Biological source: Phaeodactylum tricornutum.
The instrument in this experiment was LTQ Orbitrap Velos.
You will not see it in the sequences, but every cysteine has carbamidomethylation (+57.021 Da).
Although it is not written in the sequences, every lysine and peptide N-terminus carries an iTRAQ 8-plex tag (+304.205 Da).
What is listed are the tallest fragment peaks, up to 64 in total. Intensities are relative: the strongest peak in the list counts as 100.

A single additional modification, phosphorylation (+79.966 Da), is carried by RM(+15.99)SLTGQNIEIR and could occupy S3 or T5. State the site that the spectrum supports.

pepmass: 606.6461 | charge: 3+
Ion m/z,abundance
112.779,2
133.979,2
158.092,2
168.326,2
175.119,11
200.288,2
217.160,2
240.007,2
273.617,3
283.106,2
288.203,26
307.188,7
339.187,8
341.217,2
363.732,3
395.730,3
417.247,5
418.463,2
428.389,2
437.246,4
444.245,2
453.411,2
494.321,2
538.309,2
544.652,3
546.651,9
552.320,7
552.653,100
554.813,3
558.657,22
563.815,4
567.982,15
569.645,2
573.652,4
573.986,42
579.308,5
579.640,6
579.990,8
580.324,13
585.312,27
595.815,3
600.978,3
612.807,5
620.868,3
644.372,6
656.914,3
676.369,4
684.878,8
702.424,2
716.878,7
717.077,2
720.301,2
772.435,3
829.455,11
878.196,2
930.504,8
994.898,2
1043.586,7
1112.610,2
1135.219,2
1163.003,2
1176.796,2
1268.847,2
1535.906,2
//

Site: S3. Peptide: RM(+15.99)S(+79.97)LTGQNIEIR. Compatible with y8 at 930.504 and y9 at 1043.586: S3. Not compatible: T5.

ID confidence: 99%
Fragment matches: 158.092 y1-NH3 | 175.119 y1 | 288.203 y2 | 339.187 b3-H3PO4²⁺ | 395.730 b4-H3PO4²⁺ | 417.247 y3 | 573.986 p-H3PO4³⁺ | 585.312 p-CH4SO³⁺ | 595.815 b8-H3PO4²⁺ | 600.978 p-NH3³⁺ | 644.372 y5 | 716.878 b10-H3PO4²⁺ | 772.435 y6 | 829.455 y7 | 930.504 y8 | 1043.586 y9 | 1112.610 y10-H3PO4